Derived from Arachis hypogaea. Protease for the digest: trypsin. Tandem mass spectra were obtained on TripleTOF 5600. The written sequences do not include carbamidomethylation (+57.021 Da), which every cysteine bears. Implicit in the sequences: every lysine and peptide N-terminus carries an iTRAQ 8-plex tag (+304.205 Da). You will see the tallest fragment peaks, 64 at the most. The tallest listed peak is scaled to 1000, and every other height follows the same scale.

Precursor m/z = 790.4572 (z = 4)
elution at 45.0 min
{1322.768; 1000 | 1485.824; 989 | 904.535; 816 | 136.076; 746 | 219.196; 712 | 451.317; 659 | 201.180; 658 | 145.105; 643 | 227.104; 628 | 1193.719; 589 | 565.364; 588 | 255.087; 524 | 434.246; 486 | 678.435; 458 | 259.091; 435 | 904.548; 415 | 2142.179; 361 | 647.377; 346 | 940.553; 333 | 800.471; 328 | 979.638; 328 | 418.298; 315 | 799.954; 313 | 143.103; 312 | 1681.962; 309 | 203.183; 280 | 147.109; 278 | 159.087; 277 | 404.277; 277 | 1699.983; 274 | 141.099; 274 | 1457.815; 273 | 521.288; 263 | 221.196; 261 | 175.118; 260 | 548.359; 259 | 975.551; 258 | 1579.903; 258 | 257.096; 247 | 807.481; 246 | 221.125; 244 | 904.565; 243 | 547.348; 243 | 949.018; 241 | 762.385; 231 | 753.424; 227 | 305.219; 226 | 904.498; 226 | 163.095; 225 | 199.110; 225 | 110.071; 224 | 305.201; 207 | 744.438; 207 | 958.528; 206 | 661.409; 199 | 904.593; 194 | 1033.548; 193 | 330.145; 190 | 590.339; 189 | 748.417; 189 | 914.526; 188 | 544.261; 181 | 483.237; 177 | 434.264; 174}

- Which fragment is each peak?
  451.317: y1 +K, 565.364: y2 +N, 678.435: y3 +I, 807.481: y4 +E, 904.535: y5 +P, 434.264: b1 +E, 547.348: b2 +I, 979.638: b3 +K, 1193.719: b5 +VD, 1322.768: b6 +E, 1485.824: b7 +Y, 799.954: b8++ +I, 1699.983: b9 +T, 914.526: b10++ +Q, 2142.179: b13 +SLN, 661.409: y3-NH3, 1681.962: b9-H2O, 949.018: b11-H2O++, 1579.903: precursor++, 136.076: Y immonium

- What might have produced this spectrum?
  EIKVDEYITQSLNLPEINK
Posterior probability: 99%

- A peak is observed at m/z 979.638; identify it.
  The ion b3 gives the peak at m/z 979.638; it corresponds to the first 3 residues (EIK), charge 1+.